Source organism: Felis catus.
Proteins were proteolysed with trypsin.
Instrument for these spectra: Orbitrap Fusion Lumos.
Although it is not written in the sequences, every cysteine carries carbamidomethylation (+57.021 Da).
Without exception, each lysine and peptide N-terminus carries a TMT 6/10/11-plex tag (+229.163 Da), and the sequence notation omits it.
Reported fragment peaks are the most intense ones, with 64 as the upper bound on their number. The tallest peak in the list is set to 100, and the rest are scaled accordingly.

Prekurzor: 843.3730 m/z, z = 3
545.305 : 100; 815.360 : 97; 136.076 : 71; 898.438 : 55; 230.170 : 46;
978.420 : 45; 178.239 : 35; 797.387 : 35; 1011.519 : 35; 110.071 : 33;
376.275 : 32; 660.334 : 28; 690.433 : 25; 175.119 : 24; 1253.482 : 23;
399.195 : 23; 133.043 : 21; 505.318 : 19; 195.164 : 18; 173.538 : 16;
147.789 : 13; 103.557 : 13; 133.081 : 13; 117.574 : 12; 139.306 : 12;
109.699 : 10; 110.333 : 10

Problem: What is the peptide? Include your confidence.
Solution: FYCDYCDTYLTHDSPSVR
Posterior probability: 99%
Also possible: nothing close

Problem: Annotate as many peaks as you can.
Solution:
175.119  y(1)
545.305  y(5)
660.334  y(6)
797.387  y(7)
399.195  y(7)++
898.438  y(8)
1011.519  y(9)
815.360  b(4)
978.420  b(5)
1253.482  b(7)
110.071  H immonium
133.043  C(cam) immonium
136.076  Y immonium
230.170  whole tag

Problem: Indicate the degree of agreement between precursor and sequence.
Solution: Theoretical m/z 843.3735; mass error -0.6 ppm.

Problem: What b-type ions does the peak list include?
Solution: b4, b5 and b7.